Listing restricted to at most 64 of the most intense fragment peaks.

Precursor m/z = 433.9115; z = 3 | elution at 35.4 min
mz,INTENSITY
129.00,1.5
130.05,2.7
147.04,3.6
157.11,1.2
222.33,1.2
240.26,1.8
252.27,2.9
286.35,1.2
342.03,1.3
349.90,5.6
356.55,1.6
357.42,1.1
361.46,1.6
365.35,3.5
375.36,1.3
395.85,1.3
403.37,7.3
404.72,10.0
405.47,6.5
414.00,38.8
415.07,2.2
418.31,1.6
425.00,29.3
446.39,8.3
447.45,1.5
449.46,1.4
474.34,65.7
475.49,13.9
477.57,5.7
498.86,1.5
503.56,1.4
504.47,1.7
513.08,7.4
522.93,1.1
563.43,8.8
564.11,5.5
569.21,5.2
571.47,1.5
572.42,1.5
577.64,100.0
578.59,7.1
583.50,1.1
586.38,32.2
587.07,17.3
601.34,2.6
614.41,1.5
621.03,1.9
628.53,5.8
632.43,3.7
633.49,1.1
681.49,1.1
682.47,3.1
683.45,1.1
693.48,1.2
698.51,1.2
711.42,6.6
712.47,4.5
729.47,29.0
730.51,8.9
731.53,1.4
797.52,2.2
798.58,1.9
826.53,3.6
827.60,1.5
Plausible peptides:
- RVFAPPERAEK | very strong, 99%
Precursor mass error: +2.4 ppm | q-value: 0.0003 | Source protein: Protein FixA (GGE66_006463, A0A7X0DX25) | Organism: Rhizobium leguminosarum | Observed mass: 1298.713 Da | Order taken from the database: R1-F3
Fragment matches: 147.04 y1, 252.27 y4++, 365.35 y6++, 403.37 b3, 404.72 y7-H2O++, 414.00 y7++, 446.39 a4, 474.34 b4, 475.49 b4 isotope, 477.57 b8++, 513.08 b9++, 563.43 y10-H2O++, 577.64 b10++, 632.43 y5, 633.49 y5 isotope, 711.42 y6-H2O, 729.47 y6, 730.51 y6 isotope, 797.52 b7, 826.53 y7, 827.60 y7 isotope

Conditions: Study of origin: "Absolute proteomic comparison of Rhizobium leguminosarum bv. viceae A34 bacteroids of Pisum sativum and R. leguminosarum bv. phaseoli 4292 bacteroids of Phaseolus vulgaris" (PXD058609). Conditions of this sample: material: root nodule bacteroids. Cleaved with trypsin. Instrument = LTQ Orbitrap; fragmentation = CID. Fragment m/z values are accurate only to about 0.5.